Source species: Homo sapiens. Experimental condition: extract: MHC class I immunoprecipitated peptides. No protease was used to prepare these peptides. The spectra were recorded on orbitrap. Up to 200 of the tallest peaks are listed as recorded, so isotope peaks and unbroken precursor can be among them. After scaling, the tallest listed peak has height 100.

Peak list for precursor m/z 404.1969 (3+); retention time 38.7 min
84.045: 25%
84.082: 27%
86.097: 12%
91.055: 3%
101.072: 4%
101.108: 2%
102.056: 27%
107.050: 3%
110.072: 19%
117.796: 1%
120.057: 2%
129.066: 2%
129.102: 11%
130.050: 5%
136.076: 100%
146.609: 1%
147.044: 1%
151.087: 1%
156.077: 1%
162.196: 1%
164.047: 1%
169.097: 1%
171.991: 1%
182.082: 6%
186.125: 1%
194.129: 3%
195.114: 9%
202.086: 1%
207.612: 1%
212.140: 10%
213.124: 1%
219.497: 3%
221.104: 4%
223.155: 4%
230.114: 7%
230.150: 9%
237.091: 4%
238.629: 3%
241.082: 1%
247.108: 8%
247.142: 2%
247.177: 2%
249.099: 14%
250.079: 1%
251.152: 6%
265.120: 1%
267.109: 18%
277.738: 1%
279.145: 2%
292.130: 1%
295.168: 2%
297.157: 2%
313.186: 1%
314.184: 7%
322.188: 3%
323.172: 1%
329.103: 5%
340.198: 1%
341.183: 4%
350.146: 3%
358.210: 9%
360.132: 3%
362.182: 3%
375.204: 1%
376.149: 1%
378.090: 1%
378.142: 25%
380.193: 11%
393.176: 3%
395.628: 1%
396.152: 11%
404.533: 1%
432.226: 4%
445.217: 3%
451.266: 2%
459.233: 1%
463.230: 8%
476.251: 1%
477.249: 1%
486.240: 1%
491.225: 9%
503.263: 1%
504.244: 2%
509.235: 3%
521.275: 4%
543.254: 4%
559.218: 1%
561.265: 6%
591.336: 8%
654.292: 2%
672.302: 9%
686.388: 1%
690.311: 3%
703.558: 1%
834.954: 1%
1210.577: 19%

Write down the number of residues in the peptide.
Residues: 9.

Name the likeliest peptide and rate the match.
KTQYEEHIY (99%)

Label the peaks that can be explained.
imm(Y) 136.076, imm(K-NH3) 84.082, imm(E) 102.056, imm(E-H2O) 84.045, internal EEH-H2O 378.142, imm(H) 110.072, prec 1210.577, internal EH 267.109, internal EH-H2O 249.099, imm(L/I) 86.097, internal EHI 380.193, internal EEH 396.152, b2-H2O 212.140, y5-H2O 672.302, b3 358.210, b2 230.150, y7++ 491.225, internal TQ 230.114, y1 182.082, y4 561.265, internal HI 251.152, b4 521.275, y3 432.226, imm(Q) 101.072, internal HI-CO 223.155, b3-NH3 341.183, y4-H2O 543.254, internal EEHI 509.235, internal EHI-H2O 362.182, y5 690.311, internal TQY 393.176, a1 101.108, y2 295.168, b4-NH3 504.244, b2-NH3 213.124, b4-H2O 503.263, internal QY 292.130, b3-H2O 340.198, internal YEEH 559.218